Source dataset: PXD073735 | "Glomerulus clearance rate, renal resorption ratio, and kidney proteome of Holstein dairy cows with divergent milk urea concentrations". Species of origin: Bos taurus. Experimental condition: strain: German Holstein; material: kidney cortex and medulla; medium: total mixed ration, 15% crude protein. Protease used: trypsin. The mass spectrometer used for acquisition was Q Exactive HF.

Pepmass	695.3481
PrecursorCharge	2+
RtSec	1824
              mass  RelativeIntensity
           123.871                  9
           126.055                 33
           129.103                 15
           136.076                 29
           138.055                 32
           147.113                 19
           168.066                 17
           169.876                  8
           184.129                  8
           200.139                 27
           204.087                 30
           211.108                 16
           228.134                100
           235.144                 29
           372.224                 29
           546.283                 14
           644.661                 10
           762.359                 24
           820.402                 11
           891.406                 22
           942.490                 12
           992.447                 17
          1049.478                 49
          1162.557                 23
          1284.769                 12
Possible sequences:
* LNLGTETDSSPQK - 99%
Modifications: none
Theoretical neutral mass: 1388.6783 Da
Precursor mass error: +2.4 ppm
Backbone bonds with an ion: 8 of 12
Source protein: Serine/threonine-protein kinase N1 (PKN1, A1A4I4)
Location: 554-566
Taxon: Bos taurus
Observed mass: 1388.682 Da
Order not shown by the fragments: L1-N2, T7-D8, P11-Q12
Fragment ions:
228.13: b2
1049.48: y10
372.22: y3
200.14: a2
762.36: y7
1162.56: y11
891.41: y8
147.11: y1
992.45: y9
211.11: b2-NH3
129.10: y1-H2O
546.28: y5